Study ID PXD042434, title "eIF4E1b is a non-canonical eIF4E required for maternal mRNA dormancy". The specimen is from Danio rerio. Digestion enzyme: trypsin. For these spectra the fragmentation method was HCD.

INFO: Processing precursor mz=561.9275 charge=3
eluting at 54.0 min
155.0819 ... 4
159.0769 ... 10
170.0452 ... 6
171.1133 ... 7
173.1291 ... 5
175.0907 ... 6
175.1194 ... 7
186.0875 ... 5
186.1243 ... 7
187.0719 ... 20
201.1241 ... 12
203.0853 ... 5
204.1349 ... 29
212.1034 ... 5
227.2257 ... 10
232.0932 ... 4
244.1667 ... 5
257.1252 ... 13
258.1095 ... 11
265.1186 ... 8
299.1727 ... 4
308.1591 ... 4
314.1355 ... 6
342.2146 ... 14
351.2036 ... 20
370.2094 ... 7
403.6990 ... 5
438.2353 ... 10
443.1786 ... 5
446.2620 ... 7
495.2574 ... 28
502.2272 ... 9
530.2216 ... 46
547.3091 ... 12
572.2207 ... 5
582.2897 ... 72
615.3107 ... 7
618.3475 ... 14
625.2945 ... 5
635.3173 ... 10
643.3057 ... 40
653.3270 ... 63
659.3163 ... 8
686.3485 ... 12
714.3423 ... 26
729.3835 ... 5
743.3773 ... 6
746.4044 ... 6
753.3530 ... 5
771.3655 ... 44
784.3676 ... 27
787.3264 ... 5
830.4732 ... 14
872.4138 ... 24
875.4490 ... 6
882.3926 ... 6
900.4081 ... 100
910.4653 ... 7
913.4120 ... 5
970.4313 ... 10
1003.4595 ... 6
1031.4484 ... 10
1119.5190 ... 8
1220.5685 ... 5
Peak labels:
  204.13 y2
  351.20 y3
  438.24 y4
  495.26 y5
  582.29 y6
  653.33 y7
  784.37 y8
  913.41 y9
  970.43 y10
  530.22 b4
  643.31 b5
  714.34 b6
  771.37 b7
  900.41 b8
  1031.45 b9
  186.12 y2-H2O
  635.32 y7-H2O
  625.29 b5-H2O
  753.35 b7-H2O
  882.39 b8-H2O
  502.23 a4
  615.31 a5
  686.35 a6
  872.41 a8
  1003.46 a9
  159.08 int AS
  175.09 int MA-CO
  187.07 int GE
  203.09 int MA
  232.09 int SGS
  258.11 int AGE
Proposed sequence: ERDEIAGEMASGSFGK (high, 99%)
Mods: none; Formula: C69H110N20O27S; Calculated monoisotopic mass: 1682.7570 Da; Error: +2.2 ppm; Share of listed intensity explained: 74%; Bonds covered: 11 of 15; Source protein: Myosin-11 isoform X1 (myh11b, A0A8M6Z539); Position in protein: 1724-1739; Species: Danio rerio; Neutral mass: 1682.761 Da